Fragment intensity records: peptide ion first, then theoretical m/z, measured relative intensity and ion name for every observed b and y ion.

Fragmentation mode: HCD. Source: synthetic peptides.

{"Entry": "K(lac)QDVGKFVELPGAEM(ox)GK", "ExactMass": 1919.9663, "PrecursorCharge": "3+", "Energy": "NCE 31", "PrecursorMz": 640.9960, "ions": [[147.11, 654, "y(1)"], [204.13, 45, "y(2)"], [329.18, 26, "b(2)"], [351.17, 169, "y(3)"], [353.17, 830, "y(7)++"], [364.70, 103, "b(6)++"], [409.71, 88, "y(8)++"], [480.21, 125, "y(4)"], [487.77, 47, "b(8)++"], [543.28, 76, "b(4)"], [597.30, 72, "y(11)++"], [608.27, 234, "y(6)"], [705.32, 999, "y(7)"], [728.39, 190, "b(6)"], [739.39, 82, "y(14)++"], [818.41, 56, "y(8)"], [875.46, 349, "b(7)"], [947.45, 105, "y(9)"], [974.53, 90, "b(8)"], [1046.52, 19, "y(10)"], [1103.57, 301, "b(9)"], [1193.59, 3, "y(11)"], [1216.66, 46, "b(10)"]]}

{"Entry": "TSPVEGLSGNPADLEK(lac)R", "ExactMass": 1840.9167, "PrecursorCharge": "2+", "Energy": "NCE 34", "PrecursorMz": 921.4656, "ions": [[175.12, 515, "y(1)"], [189.09, 30, "b(2)"], [286.14, 83, "b(3)"], [375.24, 332, "y(2)"], [385.21, 89, "b(4)"], [504.28, 93, "y(3)"], [514.25, 36, "b(5)"], [617.36, 471, "y(4)"], [732.39, 166, "y(5)"], [803.43, 90, "y(6)"], [827.43, 84, "y(15)++"], [900.48, 873, "y(7)"], [1014.52, 157, "y(8)"], [1071.54, 531, "y(9)"], [1158.57, 999, "y(10)"], [1271.66, 171, "y(11)"], [1328.68, 668, "y(12)"], [1457.72, 407, "y(13)"], [1556.79, 60, "y(14)"]]}

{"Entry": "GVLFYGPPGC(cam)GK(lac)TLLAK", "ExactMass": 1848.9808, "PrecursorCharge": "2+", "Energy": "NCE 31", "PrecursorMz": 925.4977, "ions": [[147.11, 124, "y(1)"], [157.10, 326, "b(2)"], [218.15, 253, "y(2)"], [270.18, 999, "b(3)"], [331.23, 112, "y(3)"], [417.25, 186, "b(4)"], [444.32, 61, "y(4)"], [510.28, 39, "y(9)++"], [545.37, 66, "y(5)"], [580.31, 30, "b(5)"], [635.84, 743, "y(12)++"], [637.33, 50, "b(6)"], [703.84, 18, "b(13)++"], [734.39, 19, "b(7)"], [745.48, 19, "y(6)"], [760.38, 10, "b(14)++"], [802.50, 69, "y(7)"], [831.44, 5, "b(8)"], [888.46, 12, "b(9)"], [1019.56, 46, "y(9)"], [1105.51, 14, "b(11)"], [1270.68, 619, "y(12)"], [1305.63, 13, "b(12)"]]}

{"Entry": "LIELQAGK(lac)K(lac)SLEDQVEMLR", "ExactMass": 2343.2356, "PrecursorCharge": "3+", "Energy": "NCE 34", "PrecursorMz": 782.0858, "ions": [[175.12, 652, "y(1)"], [227.18, 593, "b(2)"], [288.20, 205, "y(2)"], [356.22, 374, "b(3)"], [419.24, 482, "y(3)"], [469.30, 123, "b(4)"], [548.29, 796, "y(4)"], [597.36, 117, "b(5)"], [647.35, 443, "y(5)"], [668.40, 190, "b(6)"], [775.41, 586, "y(6)"], [890.44, 999, "y(7)"], [925.54, 240, "b(8)"], [1019.48, 954, "y(8)"], [1132.57, 426, "y(9)"], [1219.60, 868, "y(10)"], [1419.71, 283, "y(11)"]]}

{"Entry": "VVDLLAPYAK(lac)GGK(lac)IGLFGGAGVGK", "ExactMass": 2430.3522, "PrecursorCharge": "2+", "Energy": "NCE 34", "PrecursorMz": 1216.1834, "ions": [[147.11, 77, "y(1)"], [199.14, 150, "b(2)"], [204.13, 251, "y(2)"], [303.20, 82, "y(3)"], [314.17, 999, "b(3)"], [360.22, 240, "y(4)"], [427.26, 349, "b(4)"], [431.26, 140, "y(5)"], [488.28, 169, "y(6)"], [540.34, 120, "b(5)"], [545.30, 457, "y(7)"], [611.38, 139, "b(6)"], [692.37, 347, "y(8)"], [745.42, 75, "y(15)++"], [805.46, 128, "y(9)"], [862.47, 716, "y(17)++"], [862.48, 716, "y(10)"], [975.56, 316, "y(11)"], [1175.68, 53, "y(12)"], [1232.70, 146, "y(13)"], [1289.72, 472, "y(14)"], [1489.84, 211, "y(15)"], [1560.87, 114, "y(16)"], [1820.99, 449, "y(18)"]]}

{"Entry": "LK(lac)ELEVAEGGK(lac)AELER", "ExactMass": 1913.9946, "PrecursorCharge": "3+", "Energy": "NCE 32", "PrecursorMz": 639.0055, "ions": [[175.12, 390, "y(1)"], [304.16, 113, "y(2)"], [314.21, 281, "b(2)"], [392.73, 15, "b(6)++"], [409.22, 14, "y(6)++"], [417.25, 260, "y(3)"], [428.24, 35, "b(7)++"], [437.74, 18, "y(7)++"], [443.25, 231, "b(3)"], [466.25, 71, "y(8)++"], [530.77, 20, "y(9)++"], [546.29, 333, "y(4)"], [556.33, 142, "b(4)"], [566.29, 47, "y(10)++"], [617.33, 999, "y(5)"], [649.85, 69, "b(11)++"], [685.36, 527, "b(12)++"], [685.38, 527, "b(5)"], [784.45, 323, "b(6)"], [817.44, 148, "y(6)"], [855.48, 67, "b(7)"], [874.46, 142, "y(7)"], [931.48, 752, "y(8)"], [984.52, 90, "b(8)"], [1041.55, 11, "b(9)"], [1060.53, 315, "y(9)"], [1098.57, 54, "b(10)"], [1131.56, 93, "y(10)"], [1230.63, 11, "y(11)"], [1359.68, 24, "y(12)"], [1498.76, 17, "b(13)"]]}

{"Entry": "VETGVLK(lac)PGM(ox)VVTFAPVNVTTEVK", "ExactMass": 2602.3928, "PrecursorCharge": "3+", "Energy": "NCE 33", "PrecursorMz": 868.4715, "ions": [[147.11, 125, "y(1)"], [229.12, 270, "b(2)"], [246.18, 101, "y(2)"], [330.17, 48, "b(3)"], [387.19, 86, "b(4)"], [476.27, 77, "y(4)"], [477.27, 24, "b(9)++"], [486.26, 65, "b(5)"], [493.78, 200, "y(9)++"], [529.30, 54, "y(10)++"], [550.79, 39, "b(10)++"], [577.32, 213, "y(5)"], [599.34, 20, "b(6)"], [676.39, 68, "y(6)"], [700.38, 71, "b(13)++"], [790.43, 247, "y(7)"], [799.46, 96, "b(7)"], [889.50, 80, "y(8)"], [986.55, 999, "y(9)"], [1057.59, 349, "y(10)"], [1100.57, 50, "b(10)"], [1199.63, 40, "b(11)"], [1204.66, 259, "y(11)"], [1305.70, 433, "y(12)"], [1404.77, 87, "y(13)"]]}

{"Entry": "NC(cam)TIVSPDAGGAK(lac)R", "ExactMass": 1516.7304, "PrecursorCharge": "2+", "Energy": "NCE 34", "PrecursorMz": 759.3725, "ions": [[175.12, 581, "y(1)"], [422.22, 43, "y(8)++"], [560.32, 49, "y(5)"], [631.35, 477, "y(6)"], [746.38, 125, "y(7)"], [843.43, 615, "y(8)"], [930.46, 999, "y(9)"], [1029.53, 993, "y(10)"], [1142.62, 345, "y(11)"], [1243.66, 312, "y(12)"]]}